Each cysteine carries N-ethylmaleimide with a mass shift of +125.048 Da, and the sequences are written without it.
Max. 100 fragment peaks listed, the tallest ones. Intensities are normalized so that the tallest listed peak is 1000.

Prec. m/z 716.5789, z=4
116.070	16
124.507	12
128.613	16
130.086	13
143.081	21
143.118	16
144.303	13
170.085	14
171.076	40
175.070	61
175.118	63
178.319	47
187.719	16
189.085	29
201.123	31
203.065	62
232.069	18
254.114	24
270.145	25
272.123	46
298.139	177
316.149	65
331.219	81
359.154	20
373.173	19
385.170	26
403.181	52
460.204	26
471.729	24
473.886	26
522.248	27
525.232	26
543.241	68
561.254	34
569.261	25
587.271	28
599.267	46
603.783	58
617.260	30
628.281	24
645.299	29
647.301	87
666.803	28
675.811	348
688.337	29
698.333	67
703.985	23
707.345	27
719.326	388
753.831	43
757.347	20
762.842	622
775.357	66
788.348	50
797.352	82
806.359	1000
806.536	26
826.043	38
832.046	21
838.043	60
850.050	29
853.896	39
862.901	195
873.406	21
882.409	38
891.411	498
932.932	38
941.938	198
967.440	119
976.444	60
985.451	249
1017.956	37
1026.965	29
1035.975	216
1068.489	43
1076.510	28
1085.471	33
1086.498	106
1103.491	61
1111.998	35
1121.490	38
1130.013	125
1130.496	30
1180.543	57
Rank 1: DSISTTSTTSTGLSSSGSYTGGAHSSDRR
Posterior probability: 99%
Calculated monoisotopic mass: 2862.2864 Da
Precursor mass error: +0.0 ppm
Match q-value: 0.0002
Marked peaks: 806.36 is y16 2+, 762.84 is y15 2+, 891.41 is y18 2+, 719.33 is y14 2+, 675.81 is y13 2+, 985.45 is y20 2+, 1035.98 is y21 2+, 941.94 is y19 2+, 862.90 is y17 2+, 298.14 is b3-H2O, 1130.01 is y23 2+, 1086.50 is y22 2+, 647.30 is y12 2+, 797.35 is y16-H2O 2+, 331.22 is y2, 316.15 is b3, 175.12 is y1, 203.07 is b2, 175.07 is a2, 976.44 is y20-H2O 2+, 603.78 is y11 2+, 1180.54 is y24 2+, 403.18 is b4, 753.83 is y15-H2O 2+, 171.08 is internal ST-H2O, 853.90 is y17-H2O 2+, 1121.49 is b12-H2O, 932.93 is y19-H2O 2+, 882.41 is y18-H2O 2+, 201.12 is internal SI, 1026.97 is y21-H2O 2+, 850.05 is y26 3+, 189.09 is internal ST, 666.80 is y13-H2O 2+, 587.27 is b6-H2O, 522.25 is y10 2+, 385.17 is b4-H2O, 471.73 is y9 2+

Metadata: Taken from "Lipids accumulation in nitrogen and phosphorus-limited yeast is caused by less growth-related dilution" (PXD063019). Species in the dataset: Yarrowia lipolytica and Rhodotorula toruloides. Sample details: strain: IFO0880; material: cells; method: label-free data-dependent acquisition, Orbitrap Fusion Lumos. The peptides result from digestion with trypsin. Tandem mass spectra were obtained by HCD.